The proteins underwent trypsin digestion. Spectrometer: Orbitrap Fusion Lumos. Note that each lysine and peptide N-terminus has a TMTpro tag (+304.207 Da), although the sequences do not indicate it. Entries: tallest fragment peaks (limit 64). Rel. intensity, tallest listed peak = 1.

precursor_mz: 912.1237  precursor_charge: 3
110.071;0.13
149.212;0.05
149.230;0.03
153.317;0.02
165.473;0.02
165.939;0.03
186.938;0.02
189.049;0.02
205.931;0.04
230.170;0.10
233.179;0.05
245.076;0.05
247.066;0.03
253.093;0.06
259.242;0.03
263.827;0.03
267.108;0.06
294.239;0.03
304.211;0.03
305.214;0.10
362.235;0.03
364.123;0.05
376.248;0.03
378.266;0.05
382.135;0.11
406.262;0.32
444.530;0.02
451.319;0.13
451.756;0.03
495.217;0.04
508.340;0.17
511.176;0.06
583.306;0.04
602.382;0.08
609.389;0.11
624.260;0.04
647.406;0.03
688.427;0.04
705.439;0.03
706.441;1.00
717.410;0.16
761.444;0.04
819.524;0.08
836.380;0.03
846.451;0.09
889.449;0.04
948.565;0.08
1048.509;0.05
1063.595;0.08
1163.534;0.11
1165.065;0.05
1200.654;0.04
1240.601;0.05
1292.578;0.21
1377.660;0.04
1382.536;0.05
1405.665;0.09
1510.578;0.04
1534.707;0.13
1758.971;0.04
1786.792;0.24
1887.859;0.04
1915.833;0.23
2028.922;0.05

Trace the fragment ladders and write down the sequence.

For precursor m/z 912.1237 and charge 3+: neutral mass 2733.349 Da.

y series (read from the C-terminus; start 19.018, water plus a proton):
y1 451.319: +432.301 = K(+304.21)
y2 508.340: +57.021 = G
y3 609.389: +101.049 = T
y4 706.441: +97.052 = P
y5 819.524: +113.083 = L/I
y6 948.565: +129.041 = E
y7 1063.595: +115.030 = D
y8 1200.654: +137.059 = H
Spacing between the final y ion and MH+: 1533.70 = a gap that this step does not resolve

b series | from N-terminus | start H+ (1.007):
b1 406.262: +405.255 = T with the terminal +304.21
b3 602.382: +196.120 = tentatively P + V, order unknown
b4 717.410: +115.028 = D
b5 846.451: +129.041 = E
b7 1048.509: +202.058 = tentatively A + M, or C + V, or D + S, order unknown
b8 1163.534: +115.025 = D
b9 1292.578: +129.044 = E
b10 1405.665: +113.087 = L/I
b11 1534.707: +129.042 = E
b13 1786.792: +252.085 = tentatively D + H, order unknown
b14 1915.833: +129.041 = E
b15 2028.922: +113.089 = L/I

That gives T[196.120 Da]DE[202.058 Da]DELEHDELPTGK; these steps do not settle the rest. Leu and Ile weigh the same, so both are written L.

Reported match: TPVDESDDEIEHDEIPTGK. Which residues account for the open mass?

PV weighs 196.121, for the gap of 196.120.
SD weighs 202.059, for the gap of 202.058.
Calculated mass 2733.348 Da; observed 2733.349 Da.

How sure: 0.99
Assigned peaks:
110.07  H immonium
245.08  int. DE
253.09  int. HD
267.11  int. EH
305.21  tag ion
364.12  int. EHD-H2O
378.27  a1
382.14  int. EHD
406.26  b1
451.32  y1
495.22  int. IEHD
508.34  y2
511.18  int. EHDE
602.38  b3
609.39  y3
688.43  y4-H2O
706.44  y4
717.41  b4
819.52  y5
836.38  b12++
846.45  b5
948.57  y6
1048.51  b7
1063.60  y7
1163.53  b8
1200.65  y8
1292.58  b9
1377.66  a10
1405.67  b10
1534.71  b11
1786.79  b13
1915.83  b14
2028.92  b15